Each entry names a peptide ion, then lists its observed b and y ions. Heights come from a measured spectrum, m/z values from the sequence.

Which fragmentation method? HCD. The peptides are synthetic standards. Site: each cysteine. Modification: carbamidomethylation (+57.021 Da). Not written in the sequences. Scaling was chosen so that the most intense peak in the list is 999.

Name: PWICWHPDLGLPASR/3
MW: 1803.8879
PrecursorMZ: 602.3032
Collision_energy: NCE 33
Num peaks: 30
175.119 71 y_1
215.624 36 y_4++
262.151 17 y_2
284.139 456 b_2
333.188 17 y_3
397.223 62 b_3
430.241 372 y_4
440.700 31 b_6++
463.259 126 y_9++
531.788 156 y_10++
543.325 49 y_5
546.740 44 b_8++
557.254 46 b_4
600.346 262 y_6
603.282 9 b_9++
624.828 42 y_11++
631.792 27 b_10++
688.334 10 b_11++
704.843 253 y_12++
713.430 390 y_7
743.333 21 b_5
761.385 364 y_13++
828.457 152 y_8
854.425 196 y_14++
880.392 59 b_6
925.510 999 y_9
1062.569 126 y_10
1248.648 47 y_11
1262.578 8 b_10
1408.679 24 y_12

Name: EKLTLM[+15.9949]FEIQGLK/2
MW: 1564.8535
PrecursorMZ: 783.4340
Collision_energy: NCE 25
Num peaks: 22
147.113 297 y_1
258.145 428 b_2
260.197 48 y_2
317.218 304 y_3
371.229 817 b_3
445.277 230 y_4
472.277 209 b_4
558.361 254 y_5
585.361 182 b_5
654.865 92 y_11++
687.404 85 y_6
718.913 308 y_12++
732.396 76 b_6
834.472 512 y_7
981.507 722 y_8
1008.507 85 b_8
1094.591 503 y_9
1121.591 96 b_9
1195.639 999 y_10
1249.650 72 b_10
1308.723 740 y_11
1419.755 79 b_12

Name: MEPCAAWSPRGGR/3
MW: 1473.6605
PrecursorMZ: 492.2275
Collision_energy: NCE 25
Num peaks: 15
175.119 4 y_1
261.090 126 b_2
271.662 2 y_5++
289.162 1 y_3
315.178 11 y_6++
358.143 1 b_3
408.217 19 y_7++
443.736 34 y_8++
479.254 92 y_9++
542.316 2 y_5
559.270 101 y_10++
607.796 999 y_11++
629.348 3 y_6
672.317 34 y_12++
815.427 1 y_7

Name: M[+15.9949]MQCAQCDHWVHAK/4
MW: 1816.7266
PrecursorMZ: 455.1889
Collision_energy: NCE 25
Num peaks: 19
147.113 351 y_1
218.150 221 y_2
259.810 39 y_6+++
279.083 213 b_2
351.496 113 y_8+++
355.209 133 y_3
389.211 114 y_6++
394.182 36 y_9+++
407.142 271 b_3
417.861 45 y_10+++
454.277 136 y_4
513.891 48 y_12+++
526.740 999 y_8++
567.172 695 b_4
590.769 687 y_9++
626.288 394 y_10++
638.209 136 b_5
640.357 166 y_5
706.303 39 y_11++

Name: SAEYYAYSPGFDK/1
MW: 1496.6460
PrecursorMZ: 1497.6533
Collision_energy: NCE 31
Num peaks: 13
147.113 26 y_1
159.076 43 b_2
262.140 95 y_2
288.119 136 b_3
409.208 60 y_3
451.182 115 b_4
466.230 73 y_4
563.282 999 y_5
614.246 74 b_5
650.314 376 y_6
685.283 101 b_6
813.378 117 y_7
884.415 87 y_8

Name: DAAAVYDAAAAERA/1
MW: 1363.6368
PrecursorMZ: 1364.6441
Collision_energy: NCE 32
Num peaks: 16
246.156 178 y_2
258.108 95 b_3
329.146 273 b_4
428.214 146 b_5
446.236 41 y_4
517.273 54 y_5
588.310 200 y_6
591.277 74 b_6
659.347 999 y_7
706.304 50 b_7
774.374 53 y_8
777.341 88 b_8
848.378 87 b_9
1178.580 82 y_12
1249.617 432 y_13
1275.596 55 b_13

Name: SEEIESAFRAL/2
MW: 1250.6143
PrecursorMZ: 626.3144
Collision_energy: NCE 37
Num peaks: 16
132.102 23 y_1
203.139 21 y_2
217.082 999 b_2
289.176 2 y_5++
346.124 548 b_3
359.240 93 y_3
459.209 25 b_4
506.309 174 y_4
577.346 163 y_5
588.251 3 b_5
664.378 578 y_6
793.420 660 y_7
906.504 258 y_8
1035.547 168 y_9
1049.490 8 b_9
1164.589 3 y_10

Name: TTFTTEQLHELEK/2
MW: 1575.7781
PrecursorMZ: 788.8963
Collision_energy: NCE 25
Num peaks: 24
147.113 147 y_1
203.103 200 b_2
276.155 84 y_2
350.171 68 b_3
389.239 139 y_3
451.219 113 b_4
518.282 217 y_4
563.791 67 y_9++
614.314 266 y_10++
655.341 317 y_5
687.849 999 y_11++
738.372 199 y_12++
768.425 202 y_6
809.368 22 b_7
896.484 229 y_7
922.452 51 b_8
1025.526 310 y_8
1059.510 141 b_9
1126.574 450 y_9
1188.553 111 b_10
1227.622 453 y_10
1301.637 115 b_11
1374.690 279 y_11
1430.680 170 b_12

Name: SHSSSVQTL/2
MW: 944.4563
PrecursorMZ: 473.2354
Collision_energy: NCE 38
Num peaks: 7
132.102 949 y_1
225.098 999 b_2
233.150 588 y_2
312.130 276 b_3
399.162 123 b_4
486.194 336 b_5
585.263 249 b_6